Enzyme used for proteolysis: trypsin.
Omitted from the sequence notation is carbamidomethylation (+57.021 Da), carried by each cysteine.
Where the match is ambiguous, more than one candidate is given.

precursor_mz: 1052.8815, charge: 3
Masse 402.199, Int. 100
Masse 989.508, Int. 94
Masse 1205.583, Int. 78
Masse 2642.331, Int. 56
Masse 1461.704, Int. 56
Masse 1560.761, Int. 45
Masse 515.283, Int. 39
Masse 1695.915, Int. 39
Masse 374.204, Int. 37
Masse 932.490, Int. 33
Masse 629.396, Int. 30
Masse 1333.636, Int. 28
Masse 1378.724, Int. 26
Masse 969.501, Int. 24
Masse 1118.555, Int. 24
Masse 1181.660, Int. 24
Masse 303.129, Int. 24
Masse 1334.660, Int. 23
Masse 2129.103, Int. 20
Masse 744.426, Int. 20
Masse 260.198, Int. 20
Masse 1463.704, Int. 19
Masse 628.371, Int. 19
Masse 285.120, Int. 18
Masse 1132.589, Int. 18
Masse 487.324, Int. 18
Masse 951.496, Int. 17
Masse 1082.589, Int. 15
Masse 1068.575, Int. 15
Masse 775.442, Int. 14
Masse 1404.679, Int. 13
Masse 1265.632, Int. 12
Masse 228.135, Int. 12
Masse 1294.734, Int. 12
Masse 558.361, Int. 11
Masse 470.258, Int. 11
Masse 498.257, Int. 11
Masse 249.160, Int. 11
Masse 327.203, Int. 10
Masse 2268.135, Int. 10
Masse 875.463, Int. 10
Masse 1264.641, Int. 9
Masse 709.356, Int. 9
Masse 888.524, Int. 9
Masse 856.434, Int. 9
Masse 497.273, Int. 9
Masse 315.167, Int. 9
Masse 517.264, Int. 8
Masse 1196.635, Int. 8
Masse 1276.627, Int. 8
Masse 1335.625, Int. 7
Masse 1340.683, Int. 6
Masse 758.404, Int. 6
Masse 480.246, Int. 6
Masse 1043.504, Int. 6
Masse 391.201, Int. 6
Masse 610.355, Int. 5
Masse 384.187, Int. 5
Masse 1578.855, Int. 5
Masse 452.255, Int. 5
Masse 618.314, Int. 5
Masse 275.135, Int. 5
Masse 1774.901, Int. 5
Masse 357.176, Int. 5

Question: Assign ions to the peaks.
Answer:
* 402.199 = b4
* 989.508 = y10
* 1205.583 = y12
* 2642.331 = y26
* 1461.704 = y16
* 1560.761 = y17
* 515.283 = b5
* 1695.915 = b15
* 374.204 = a4
* 932.490 = y9
* 629.396 = y6
* 1333.636 = y14
* 1118.555 = y11
* 303.129 = b3
* 744.426 = y7
* 260.198 = y2
* 628.371 = b6
* 285.120 = b3-H2O
* 1132.589 = b10
* 487.324 = y4
* 775.442 = b7
* 1404.679 = y15
* 228.135 = int. NI
* 558.361 = y5
* 498.257 = b5-NH3
* 327.203 = int. NVI
* 875.463 = y8
* 1264.641 = b25²⁺
* 888.524 = b8
* 497.273 = b5-H2O
* 315.167 = int. TNV
* 1276.627 = y13
* 758.404 = b7-NH3
* 610.355 = b6-H2O
* 384.187 = b4-H2O
* 1578.855 = b14-H2O
* 275.135 = a3
* 1774.901 = y19

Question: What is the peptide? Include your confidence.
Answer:
1) STNVILFIDEIHTIVGAGASEGGMDAANILK - almost certain